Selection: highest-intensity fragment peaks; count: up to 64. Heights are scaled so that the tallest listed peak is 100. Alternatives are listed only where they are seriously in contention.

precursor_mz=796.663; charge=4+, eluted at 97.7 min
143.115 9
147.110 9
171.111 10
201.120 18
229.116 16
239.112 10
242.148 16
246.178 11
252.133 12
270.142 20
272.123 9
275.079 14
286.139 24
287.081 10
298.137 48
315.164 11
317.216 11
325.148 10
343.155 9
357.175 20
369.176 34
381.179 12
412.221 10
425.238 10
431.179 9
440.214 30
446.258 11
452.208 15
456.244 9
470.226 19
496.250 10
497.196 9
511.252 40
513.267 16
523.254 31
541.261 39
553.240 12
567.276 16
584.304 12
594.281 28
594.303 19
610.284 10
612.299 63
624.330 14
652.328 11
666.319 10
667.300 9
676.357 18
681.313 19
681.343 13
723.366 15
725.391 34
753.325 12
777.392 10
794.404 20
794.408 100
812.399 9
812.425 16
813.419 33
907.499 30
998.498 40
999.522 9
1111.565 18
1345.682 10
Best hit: TPAEAAAISILAGLDLNC[Carbamidomethyl]GSFLGQHTEEAVK [99%]
PTMs: carbamidomethylation on C18 | Formula: C138H223N37O47S | Share of listed intensity explained: 63% | Bonds covered: 15 of 30 | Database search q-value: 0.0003 | Residues the ladder does not order: T1-A3, E4-A5, I10-G19, S20-F21, G23-Q24, T26-E27
Annotated peaks: 147.11 (y(1)), 246.18 (y(2)), 317.22 (y(3)), 446.26 (y(4)), 676.36 (y(6)), 813.42 (y(7)), 998.50 (y(9)), 1111.57 (y(10)), 1345.68 (y(12)), 270.14 (b(3)), 470.23 (b(5)), 541.26 (b(6)), 612.30 (b(7)), 725.39 (b(8)), 812.43 (b(9)), 252.13 (b(3)-H2O), 381.18 (b(4)-H2O), 452.21 (b(5)-H2O), 523.25 (b(6)-H2O), 594.28 (b(7)-H2O), 794.40 (b(9)-H2O), 907.50 (b(10)-H2O), 171.11 (a(2)), 242.15 (a(3)), 513.27 (a(6)), 584.30 (a(7)), 239.11 (internal-HT), 272.12 (internal-AEA), 275.08 (internal-NC[Carbamidomethyl]), 286.14 (internal-GLD), 357.18 (internal-AGLD), 369.18 (internal-PAEA), 431.18 (internal-TEEA), 440.21 (internal-PAEAA), 456.24 (internal-LDLN), 497.20 (internal-HTEE), 511.25 (internal-PAEAAA)

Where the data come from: The sample analysed here came from Arabidopsis thaliana. For digestion, trypsin was used.